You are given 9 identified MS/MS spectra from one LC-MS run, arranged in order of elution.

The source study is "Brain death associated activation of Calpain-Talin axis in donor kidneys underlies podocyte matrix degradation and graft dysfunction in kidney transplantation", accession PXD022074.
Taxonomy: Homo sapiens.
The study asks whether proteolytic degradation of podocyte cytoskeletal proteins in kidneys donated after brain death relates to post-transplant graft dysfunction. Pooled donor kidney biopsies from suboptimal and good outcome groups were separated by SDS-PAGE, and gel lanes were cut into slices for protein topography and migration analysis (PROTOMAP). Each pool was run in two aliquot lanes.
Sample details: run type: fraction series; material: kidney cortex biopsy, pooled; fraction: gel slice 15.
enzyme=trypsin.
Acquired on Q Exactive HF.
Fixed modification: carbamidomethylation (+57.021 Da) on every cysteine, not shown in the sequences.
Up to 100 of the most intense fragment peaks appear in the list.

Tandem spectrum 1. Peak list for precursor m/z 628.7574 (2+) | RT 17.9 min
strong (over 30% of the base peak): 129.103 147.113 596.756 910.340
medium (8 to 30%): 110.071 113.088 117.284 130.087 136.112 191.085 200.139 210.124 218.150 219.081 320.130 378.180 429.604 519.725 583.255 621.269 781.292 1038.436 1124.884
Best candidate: M[+15.9949]AKECGADCAK, probability 99%
Mods: oxidation on M1
Precursor error: +0.6 ppm
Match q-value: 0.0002
From protein: N-acetylneuraminate-9-phosphate synthase (NANS, Q9NR45)
Measured neutral mass: 1255.500 Da
Residues whose order the peaks leave open: M1-A2, G6-D8
Fragment ions: y1-H2O (129.103) | y1-NH3 (130.087) | y1 (147.113) | a2 (191.085) | y2-H2O (200.139) | y2 (218.150) | b2 (219.081) | y3 (378.180) | y9^2 (519.725) | prec-CH4SO^2 (596.756) | y6 (621.269) | y7 (781.292) | y8 (910.340) | y9 (1038.436)

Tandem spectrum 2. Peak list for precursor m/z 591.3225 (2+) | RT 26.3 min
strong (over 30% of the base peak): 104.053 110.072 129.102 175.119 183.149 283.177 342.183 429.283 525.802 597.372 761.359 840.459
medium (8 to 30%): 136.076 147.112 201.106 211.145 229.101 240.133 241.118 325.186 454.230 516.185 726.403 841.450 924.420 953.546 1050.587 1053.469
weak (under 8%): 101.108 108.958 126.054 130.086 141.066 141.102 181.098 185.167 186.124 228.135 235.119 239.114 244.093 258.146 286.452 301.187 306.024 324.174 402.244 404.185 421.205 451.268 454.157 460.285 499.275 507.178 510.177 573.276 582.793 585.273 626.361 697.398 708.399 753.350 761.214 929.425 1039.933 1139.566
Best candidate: MPINEPAPGKK, probability 99%
Mods: none
Precursor error: +2.6 ppm
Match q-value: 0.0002
From protein: 4-hydroxyphenylpyruvate dioxygenase (HPD, P32754)
Measured neutral mass: 1180.630 Da
Residues whose order the peaks leave open: P6-A7, P8-K10
Fragment ions: imm(K) (101.108) | imm(M) (104.053) | y1-H2O (129.102) | y1-NH3 (130.086) | y1 (147.112) | a2 (201.106) | b2 (229.101) | int PGK (283.177) | b3-H2O (324.174) | int PIN (325.186) | b3 (342.183) | y4 (429.283) | int PAPGK (451.268) | int PINE (454.230) | y10^2 (525.802) | b5 (585.273) | y6 (597.372) | y7-H2O (708.399) | y7 (726.403) | b7 (753.350) | y8 (840.459) | y9 (953.546) | y10 (1050.587)

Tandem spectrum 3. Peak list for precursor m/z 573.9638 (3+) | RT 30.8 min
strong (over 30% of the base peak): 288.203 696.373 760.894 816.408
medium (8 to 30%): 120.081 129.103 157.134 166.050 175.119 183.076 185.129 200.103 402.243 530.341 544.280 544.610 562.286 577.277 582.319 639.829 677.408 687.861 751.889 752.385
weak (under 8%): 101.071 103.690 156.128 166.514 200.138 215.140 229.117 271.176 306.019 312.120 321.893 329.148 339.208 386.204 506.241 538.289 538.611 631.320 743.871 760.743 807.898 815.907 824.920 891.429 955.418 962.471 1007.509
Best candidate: AQEIDRSNEFKNLR, probability 99%
Mods: none
Precursor error: -0.2 ppm
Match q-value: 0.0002
From protein: Isovaleryl-CoA dehydrogenase, mitochondrial (IVD, P26440)
Measured neutral mass: 1718.870 Da
Residues whose order the peaks leave open: R6-E9
Fragment ions: imm(Q) (101.071) | imm(F) (120.081) | y1 (175.119) | b2-NH3 (183.076) | b2 (200.103) | int ID (229.117) | y2-NH3 (271.176) | y2 (288.203) | b3-NH3 (312.120) | b3 (329.148) | y5^2 (339.208) | y3 (402.243) | y4 (530.341) | y9^2 (582.319) | y10-NH3^2 (631.320) | y10^2 (639.829) | y5 (677.408) | y11-NH3^2 (687.861) | y11^2 (696.373) | y12-H2O^2 (751.889) | y12-NH3^2 (752.385) | y12^2 (760.894) | y13-NH3^2 (816.408) | y13^2 (824.920)

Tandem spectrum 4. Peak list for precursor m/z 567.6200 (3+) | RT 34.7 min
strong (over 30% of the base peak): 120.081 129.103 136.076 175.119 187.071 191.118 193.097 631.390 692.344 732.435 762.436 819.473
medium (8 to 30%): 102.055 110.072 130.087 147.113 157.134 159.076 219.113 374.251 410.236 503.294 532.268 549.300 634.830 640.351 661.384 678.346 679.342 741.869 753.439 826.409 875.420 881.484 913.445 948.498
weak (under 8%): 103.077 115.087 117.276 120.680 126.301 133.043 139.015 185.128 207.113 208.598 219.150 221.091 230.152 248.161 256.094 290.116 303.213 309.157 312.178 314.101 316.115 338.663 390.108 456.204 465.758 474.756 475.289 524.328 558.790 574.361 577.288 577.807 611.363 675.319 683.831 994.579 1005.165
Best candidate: AFVDNCLQLHEAKR, probability 90%
Mods: only the fixed ones
Precursor error: -4.8 ppm
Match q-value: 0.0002
From protein: Long-chain specific acyl-CoA dehydrogenase, mitochondrial (ACADL, P28330)
Measured neutral mass: 1699.838 Da
Residues whose order the peaks leave open: A1-F2
Fragment ions: imm(E) (102.055) | imm(H) (110.072) | imm(F) (120.081) | imm(C(cam)) (133.043) | y1 (175.119) | a2 (191.118) | b2 (219.113) | y2 (303.213) | y3 (374.251) | int DNC (390.108) | y4 (503.294) | y9^2 (577.807) | y10^2 (634.830) | y5 (640.351) | y11-NH3^2 (683.831) | y11^2 (692.344) | y12^2 (741.869) | y6 (753.439) | y7 (881.484) | y8 (994.579)

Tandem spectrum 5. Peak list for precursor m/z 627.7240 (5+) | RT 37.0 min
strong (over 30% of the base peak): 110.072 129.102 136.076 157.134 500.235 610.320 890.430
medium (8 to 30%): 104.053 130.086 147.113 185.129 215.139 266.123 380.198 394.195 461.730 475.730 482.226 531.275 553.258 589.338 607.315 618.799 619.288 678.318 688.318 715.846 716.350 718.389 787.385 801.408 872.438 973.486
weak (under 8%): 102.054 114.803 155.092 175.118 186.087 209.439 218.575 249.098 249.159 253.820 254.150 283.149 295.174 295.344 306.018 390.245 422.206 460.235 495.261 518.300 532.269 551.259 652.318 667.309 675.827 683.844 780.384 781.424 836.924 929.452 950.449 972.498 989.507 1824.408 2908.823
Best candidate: ALNDHHVYLEGTLLKPNM[+15.9949]VTAGHACTKK, probability 99%
Mods: oxidation on M18
Precursor error: +1.1 ppm
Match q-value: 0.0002
From protein: Fructose-bisphosphate aldolase B (ALDOB, P05062)
Measured neutral mass: 3133.584 Da
Residues whose order the peaks leave open: A1-L2, N3-H5, E10-T12, L13-K15, P16-V19, G22-H23, A24-K27
Fragment ions: imm(E) (102.054) | imm(M) (104.053) | imm(H) (110.072) | y1-H2O (129.102) | y1-NH3 (130.086) | imm(Y) (136.076) | y1 (147.113) | a2 (157.134) | b2 (185.129) | int TL (215.139) | int AGH (266.123) | b7^2 (394.195) | b8^2 (475.730) | b9^2 (532.269) | b5 (551.259) | y5 (607.315) | b12^2 (675.827) | y13-CH4SO^2 (683.844) | b6 (688.318) | y13^2 (715.846) | y13^2 isotope (716.350) | b14-NH3^2 (780.384) | b7 (787.385) | y7 (801.408) | y8 (872.438) | b8 (950.449) | y9 (973.486)

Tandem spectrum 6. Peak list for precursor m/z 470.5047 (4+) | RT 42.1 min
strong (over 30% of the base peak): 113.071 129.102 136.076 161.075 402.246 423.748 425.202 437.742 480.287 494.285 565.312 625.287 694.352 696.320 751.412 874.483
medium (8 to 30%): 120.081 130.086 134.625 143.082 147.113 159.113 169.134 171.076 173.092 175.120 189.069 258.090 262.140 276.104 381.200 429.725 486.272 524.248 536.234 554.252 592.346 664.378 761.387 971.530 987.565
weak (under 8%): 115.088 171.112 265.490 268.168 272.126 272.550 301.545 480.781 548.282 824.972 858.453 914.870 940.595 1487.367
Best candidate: KFAREEIIPVAAEYDK, probability 99%
Mods: none
Precursor error: +0.5 ppm
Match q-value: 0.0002
From protein: Medium-chain specific acyl-CoA dehydrogenase, mitochondrial (ACADM, P11310)
Measured neutral mass: 1877.990 Da
Residues whose order the peaks leave open: K1-E6, P9-V10
Fragment ions: int AA-CO (115.088) | imm(F) (120.081) | y1-H2O (129.102) | y1-NH3 (130.086) | imm(Y) (136.076) | int AA (143.082) | y1 (147.113) | int VA (171.112) | y2 (262.140) | int PVA (268.168) | int AAE (272.126) | b6^2 (381.200) | y3 (425.202) | b7^2 (437.742) | b8^2 (494.285) | y4-H2O (536.234) | y4 (554.252) | b10^2 (592.346) | y5 (625.287) | y6 (696.320) | b6 (761.387) | b7 (874.483) | b8 (987.565)

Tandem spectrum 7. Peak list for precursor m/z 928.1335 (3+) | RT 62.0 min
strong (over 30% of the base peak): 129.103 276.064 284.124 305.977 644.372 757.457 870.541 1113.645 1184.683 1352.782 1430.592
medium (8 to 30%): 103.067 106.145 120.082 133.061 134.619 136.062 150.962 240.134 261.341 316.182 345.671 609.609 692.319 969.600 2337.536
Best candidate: DCVGPEVEKACANPAAGSVILLENLR, probability 90%
Mods: only the fixed ones
Precursor error: -0.1 ppm
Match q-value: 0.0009
From protein: Phosphoglycerate kinase 1 (PGK1, P00558)
Measured neutral mass: 2781.379 Da
Residues whose order the peaks leave open: D1-C2, V3-N13, P14-A15, G17-S18, L22-R26
Fragment ions: int PAA (240.134) | b2 (276.064) | int GPE (284.124) | y5 (644.372) | y6 (757.457) | y7 (870.541) | y8 (969.600) | y10 (1113.645) | y11 (1184.683) | y13 (1352.782) | b13 (1430.592)

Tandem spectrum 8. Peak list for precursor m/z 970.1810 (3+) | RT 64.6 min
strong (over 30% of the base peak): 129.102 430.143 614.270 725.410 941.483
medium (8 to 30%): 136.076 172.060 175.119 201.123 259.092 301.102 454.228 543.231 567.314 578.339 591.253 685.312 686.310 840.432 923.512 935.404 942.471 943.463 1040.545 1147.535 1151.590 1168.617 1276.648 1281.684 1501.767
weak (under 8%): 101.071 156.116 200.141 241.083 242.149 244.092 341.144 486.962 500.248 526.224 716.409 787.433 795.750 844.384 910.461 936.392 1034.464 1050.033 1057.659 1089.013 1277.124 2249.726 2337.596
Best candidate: DLKPENLLIDQQGYIQVTDFGFAKR, probability 90%; or DLKPENLLIDQQGYLQVTDFGFAKR, probability 5%
Mods: none
Precursor error: +2.8 ppm
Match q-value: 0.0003
Measured neutral mass: 2907.521 Da
Residues whose order the peaks leave open: D1-K3, P4-L7, I9-Q12, G13-Y14, G21-K24
Fragment ions (first sequence): imm(Q) (101.071) | imm(Y) (136.076) | y1 (175.119) | a2 (201.123) | int IQ (242.149) | int EN (244.092) | int PEN (341.144) | int PENL (454.228) | b10-H2O^2 (567.314) | y5 (578.339) | y6 (725.410) | y7 (840.432) | b8 (923.512) | y8 (941.483) | y9 (1040.545) | y18^2 (1050.033) | y10-NH3 (1151.590) | y10 (1168.617) | y22^2 (1276.648) | y11 (1281.684) | y13 (1501.767)

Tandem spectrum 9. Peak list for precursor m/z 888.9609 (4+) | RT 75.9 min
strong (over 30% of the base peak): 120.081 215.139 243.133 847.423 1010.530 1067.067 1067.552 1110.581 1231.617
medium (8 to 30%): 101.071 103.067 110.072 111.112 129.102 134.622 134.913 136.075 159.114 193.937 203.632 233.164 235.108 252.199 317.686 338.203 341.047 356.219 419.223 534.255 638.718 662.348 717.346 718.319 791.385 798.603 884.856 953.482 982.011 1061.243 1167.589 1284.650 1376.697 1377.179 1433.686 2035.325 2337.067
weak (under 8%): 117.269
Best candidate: EILFSVDSSINQSIGGVILFHETLYQKDSQGK, probability 90%
Mods: none
Precursor error: -0.1 ppm
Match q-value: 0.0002
From protein: Fructose-bisphosphate aldolase B (ALDOB, P05062)
Measured neutral mass: 3551.814 Da
Residues whose order the peaks leave open: E1-I2, F4-I10, N11-Q12, G16-I18, L19-F20, H21-E22, T23-L24, Y25-Q26, S29-K32
Fragment ions: imm(Q) (101.071) | imm(H) (110.072) | imm(F) (120.081) | y1-H2O (129.102) | imm(Y) (136.075) | a2 (215.139) | int FS (235.108) | b2 (243.133) | b3-H2O (338.203) | b3 (356.219) | y4 (419.223) | y5 (534.255) | y6 (662.348) | y12^2 (717.346) | y14^2 (847.423) | y8 (953.482) | y17^2 (982.011) | y18^2 (1010.530) | y19^2 (1067.067) | y20^2 (1110.581) | y10 (1167.589) | y22^2 (1231.617) | y12 (1433.686)